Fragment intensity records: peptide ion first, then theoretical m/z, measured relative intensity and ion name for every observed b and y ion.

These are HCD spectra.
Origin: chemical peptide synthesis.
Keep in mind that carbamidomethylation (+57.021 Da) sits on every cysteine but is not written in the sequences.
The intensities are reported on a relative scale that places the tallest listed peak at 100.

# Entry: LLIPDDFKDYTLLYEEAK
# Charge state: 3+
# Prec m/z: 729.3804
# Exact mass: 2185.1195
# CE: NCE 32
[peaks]
147.113: 6 y_1; 218.150: 14 y_2; 227.175: 100 b_2; 320.153: 1 y_5²⁺; 340.259: 5 b_3
347.193: 7 y_3; 476.235: 10 y_4; 639.298: 25 y_5; 686.853: 5 y_11²⁺; 752.383: 19 y_6
760.388: 6 y_12²⁺; 817.901: 8 y_13²⁺; 865.467: 9 y_7; 875.415: 8 y_14²⁺; 923.941: 84 y_15²⁺
966.514: 11 y_8; 980.483: 15 y_16²⁺; 1037.025: 1 y_17²⁺; 1129.578: 10 y_9; 1244.604: 19 y_10
1321.667: 1 b_11; 1372.699: 8 y_11; 1519.768: 3 y_12; 1634.795: 1 y_13; 1749.822: 1 y_14
$$$$

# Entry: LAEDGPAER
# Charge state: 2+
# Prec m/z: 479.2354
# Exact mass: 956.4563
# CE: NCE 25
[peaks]
175.119: 9 y_1; 185.128: 79 b_2; 236.629: 6 y_4²⁺; 265.140: 1 y_5²⁺; 304.162: 12 y_2
314.171: 18 b_3; 375.199: 2 y_3; 387.175: 27 y_7²⁺; 422.693: 9 y_8²⁺; 429.198: 4 b_4
472.251: 15 y_4; 486.219: 3 b_5; 529.273: 23 y_5; 644.300: 67 y_6; 773.342: 100 y_7
844.380: 34 y_8
$$$$

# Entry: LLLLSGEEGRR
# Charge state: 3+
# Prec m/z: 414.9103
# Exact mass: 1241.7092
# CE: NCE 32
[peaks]
175.119: 9 y_1; 194.624: 2 y_3²⁺; 227.175: 25 b_2; 259.146: 4 y_4²⁺; 323.667: 1 y_5²⁺
331.220: 1 y_2; 340.259: 2 b_3; 352.178: 4 y_6²⁺; 388.242: 3 y_3; 395.694: 25 y_7²⁺
452.236: 41 y_8²⁺; 508.778: 100 y_9²⁺; 517.284: 2 y_4; 565.320: 25 y_10²⁺; 646.327: 1 y_5
703.348: 2 y_6; 790.380: 7 y_7; 903.464: 2 y_8
$$$$

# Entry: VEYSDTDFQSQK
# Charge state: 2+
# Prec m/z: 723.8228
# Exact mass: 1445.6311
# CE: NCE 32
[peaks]
147.113: 7 y_1; 229.118: 100 b_2; 275.171: 6 y_2; 362.203: 34 y_3; 392.182: 7 b_3
427.206: 1 y_7²⁺; 490.262: 14 y_4; 528.236: 1 y_9²⁺; 594.241: 1 b_5; 609.767: 2 y_10²⁺
637.330: 28 y_5; 695.288: 2 b_6; 752.357: 17 y_6; 810.315: 1 b_7; 853.405: 29 y_7
957.384: 1 b_8; 968.432: 32 y_8; 1055.464: 58 y_9; 1218.527: 51 y_10; 1347.570: 6 y_11
$$$$

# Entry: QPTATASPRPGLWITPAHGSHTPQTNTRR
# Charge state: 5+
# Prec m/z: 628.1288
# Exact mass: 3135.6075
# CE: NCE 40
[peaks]
175.119: 89 y_1; 226.119: 45 b_2; 327.166: 7 b_3; 436.738: 24 y_7²⁺; 464.568: 34 y_12³⁺
487.262: 9 y_8²⁺; 488.247: 14 y_13³⁺; 520.598: 20 y_14³⁺; 554.280: 9 y_15³⁺; 555.792: 15 y_9²⁺
599.308: 22 y_10²⁺; 627.819: 100 y_11²⁺; 696.348: 47 y_12²⁺; 731.867: 22 y_13²⁺; 780.393: 74 y_14²⁺
830.917: 16 y_15²⁺; 856.449: 15 y_23³⁺; 864.442: 7 b_25³⁺; 872.470: 12 y_7
$$$$

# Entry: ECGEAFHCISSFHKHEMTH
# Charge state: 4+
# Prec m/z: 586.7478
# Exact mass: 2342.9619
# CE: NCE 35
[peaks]
129.066: 99 y_2²⁺; 156.077: 100 y_1; 257.124: 20 y_2; 290.081: 4 b_2; 327.637: 9 y_5²⁺
347.102: 6 b_3; 356.168: 10 y_8³⁺; 388.165: 13 y_3; 391.684: 3 y_6²⁺; 460.214: 10 y_7²⁺
517.208: 15 y_4; 533.748: 2 y_8²⁺; 550.914: 23 y_13³⁺; 577.264: 5 y_9²⁺; 599.936: 4 y_14³⁺
620.780: 14 y_10²⁺; 623.615: 8 y_15³⁺; 654.266: 35 y_5; 677.322: 10 y_11²⁺; 685.637: 12 y_17³⁺
757.337: 23 y_12²⁺; 782.361: 20 y_6; 825.867: 11 y_13²⁺; 899.401: 3 y_14²⁺; 919.420: 5 y_7
934.920: 3 y_15²⁺; 1153.521: 3 y_9; 1240.553: 5 y_10
$$$$

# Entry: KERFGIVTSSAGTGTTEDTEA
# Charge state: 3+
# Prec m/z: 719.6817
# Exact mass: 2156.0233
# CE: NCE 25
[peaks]
415.748: 13 b_7²⁺; 466.272: 14 b_8²⁺; 553.304: 10 b_10²⁺; 588.822: 28 b_11²⁺; 617.333: 13 b_12²⁺
667.857: 28 b_13²⁺; 696.367: 20 b_14²⁺; 746.891: 33 b_15²⁺; 797.415: 37 b_16²⁺; 861.936: 52 b_17²⁺
919.450: 89 b_18²⁺; 969.974: 100 b_19²⁺; 1034.495: 19 b_20²⁺
$$$$

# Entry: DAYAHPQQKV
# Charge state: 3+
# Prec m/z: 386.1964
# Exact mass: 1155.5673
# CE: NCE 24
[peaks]
118.086: 1 y_1; 187.071: 20 b_2; 246.181: 3 y_2; 300.179: 11 y_5²⁺; 350.135: 1 b_3
368.709: 29 y_6²⁺; 374.240: 2 y_3; 404.227: 56 y_7²⁺; 485.759: 100 y_8²⁺; 521.277: 14 y_9²⁺
599.351: 41 y_5; 736.410: 4 y_6
$$$$